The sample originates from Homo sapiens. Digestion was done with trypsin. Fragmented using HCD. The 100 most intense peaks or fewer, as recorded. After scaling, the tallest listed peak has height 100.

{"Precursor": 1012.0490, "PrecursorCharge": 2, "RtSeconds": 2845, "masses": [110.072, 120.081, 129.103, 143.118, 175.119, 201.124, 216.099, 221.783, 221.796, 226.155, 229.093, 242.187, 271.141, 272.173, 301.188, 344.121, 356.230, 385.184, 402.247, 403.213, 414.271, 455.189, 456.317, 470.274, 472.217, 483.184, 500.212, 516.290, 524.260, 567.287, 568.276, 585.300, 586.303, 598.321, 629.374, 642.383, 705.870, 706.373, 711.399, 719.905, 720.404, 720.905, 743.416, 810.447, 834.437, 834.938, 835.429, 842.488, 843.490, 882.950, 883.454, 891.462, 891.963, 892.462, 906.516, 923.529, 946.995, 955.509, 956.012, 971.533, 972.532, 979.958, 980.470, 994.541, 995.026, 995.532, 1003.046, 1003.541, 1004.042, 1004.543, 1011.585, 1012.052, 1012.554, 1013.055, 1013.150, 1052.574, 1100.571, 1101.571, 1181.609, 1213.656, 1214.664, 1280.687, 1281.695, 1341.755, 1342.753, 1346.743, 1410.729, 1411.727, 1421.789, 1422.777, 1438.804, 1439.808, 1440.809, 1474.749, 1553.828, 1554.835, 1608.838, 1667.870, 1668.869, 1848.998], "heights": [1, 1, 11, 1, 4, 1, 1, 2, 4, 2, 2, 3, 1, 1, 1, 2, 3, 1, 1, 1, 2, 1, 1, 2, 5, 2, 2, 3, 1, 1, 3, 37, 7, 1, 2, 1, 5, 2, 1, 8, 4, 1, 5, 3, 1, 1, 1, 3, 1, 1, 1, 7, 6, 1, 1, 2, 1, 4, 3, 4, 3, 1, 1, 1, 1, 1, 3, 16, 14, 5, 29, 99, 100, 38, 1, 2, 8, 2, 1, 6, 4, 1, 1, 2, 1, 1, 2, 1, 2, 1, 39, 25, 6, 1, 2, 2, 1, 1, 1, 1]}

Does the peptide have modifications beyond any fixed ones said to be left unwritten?
Negative.

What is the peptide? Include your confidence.
IKNNDPKLEEVNLNNIR (prob. 99%)

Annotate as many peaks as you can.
[(175.12, "y1"), (226.16, "PK internal"), (229.09, "NN internal"), (242.19, "b2"), (344.12, "NND internal"), (356.23, "b3"), (402.25, "y3"), (470.27, "b4"), (472.22, "KNND internal"), (516.29, "y4"), (567.29, "b5-H2O"), (568.28, "b5-NH3"), (585.30, "b5"), (586.30, "b5 13C"), (598.32, "y10-H2O(2+)"), (629.37, "y5"), (711.40, "y12-NH3(2+)"), (719.91, "y12(2+)"), (720.40, "y12(2+) 13C"), (720.91, "y12(2+) 13C2"), (743.42, "y6"), (810.45, "b7"), (834.44, "y14(2+)"), (834.94, "y14(2+) 13C"), (842.49, "y7"), (843.49, "y7 13C"), (882.95, "y15-NH3(2+)"), (883.45, "y15-NH3(2+) 13C"), (891.46, "y15(2+)"), (891.96, "y15(2+) 13C"), (892.46, "y15(2+) 13C2"), (923.53, "b8"), (947.00, "y16-NH3(2+)"), (955.51, "y16(2+)"), (956.01, "y16(2+) 13C"), (971.53, "y8"), (972.53, "y8 13C"), (1003.05, "prec-H2O(2+)"), (1003.54, "prec-NH3(2+)"), (1004.04, "prec-NH3(2+) 13C"), (1004.54, "prec-NH3(2+) 13C2"), (1012.05, "prec(2+)"), (1012.55, "prec(2+) 13C"), (1013.06, "prec(2+) 13C2"), (1052.57, "b9"), (1100.57, "y9"), (1101.57, "y9 13C"), (1181.61, "b10"), (1213.66, "y10"), (1214.66, "y10 13C"), (1280.69, "b11"), (1281.70, "b11 13C"), (1341.76, "y11"), (1342.75, "y11 13C"), (1421.79, "y12-NH3"), (1438.80, "y12"), (1439.81, "y12 13C"), (1440.81, "y12 13C2"), (1553.83, "y13"), (1554.84, "y13 13C"), (1667.87, "y14"), (1668.87, "y14 13C"), (1849.00, "b16")]

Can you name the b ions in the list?
b2, b3, b4, b5, b7, b8, b9, b10, b11 and b16.

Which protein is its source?
Tropomodulin-1 (TMOD1, P28289), residues 190 to 206.

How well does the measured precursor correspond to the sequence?
The mass error is -1.2 ppm, as the calculated m/z is 1012.0502.